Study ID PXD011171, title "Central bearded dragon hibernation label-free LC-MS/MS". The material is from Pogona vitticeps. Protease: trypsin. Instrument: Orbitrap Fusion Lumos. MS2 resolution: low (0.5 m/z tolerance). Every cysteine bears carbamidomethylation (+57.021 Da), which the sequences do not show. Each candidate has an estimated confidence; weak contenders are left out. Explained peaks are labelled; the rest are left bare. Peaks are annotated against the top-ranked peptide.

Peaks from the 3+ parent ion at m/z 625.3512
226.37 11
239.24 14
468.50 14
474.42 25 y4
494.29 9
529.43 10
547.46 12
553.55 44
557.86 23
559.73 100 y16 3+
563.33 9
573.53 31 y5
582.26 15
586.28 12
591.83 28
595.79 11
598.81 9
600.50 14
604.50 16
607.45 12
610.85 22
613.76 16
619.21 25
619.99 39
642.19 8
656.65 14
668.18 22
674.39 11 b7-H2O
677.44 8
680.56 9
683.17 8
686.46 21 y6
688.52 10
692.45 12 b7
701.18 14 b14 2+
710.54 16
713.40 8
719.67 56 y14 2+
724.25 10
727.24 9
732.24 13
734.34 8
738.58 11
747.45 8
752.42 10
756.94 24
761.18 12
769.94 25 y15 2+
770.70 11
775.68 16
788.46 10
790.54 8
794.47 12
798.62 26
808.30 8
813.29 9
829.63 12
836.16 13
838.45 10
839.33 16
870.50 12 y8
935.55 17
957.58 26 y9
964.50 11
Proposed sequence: TPHTPGTPKSAILVPTEK
Certainty: 0.99
Chemical formula: C84H140N22O26
Theoretical neutral mass: 1873.0309 Da
Precursor error: +0.5 ppm
Explained intensity: 31%
Bond coverage: 9 of 17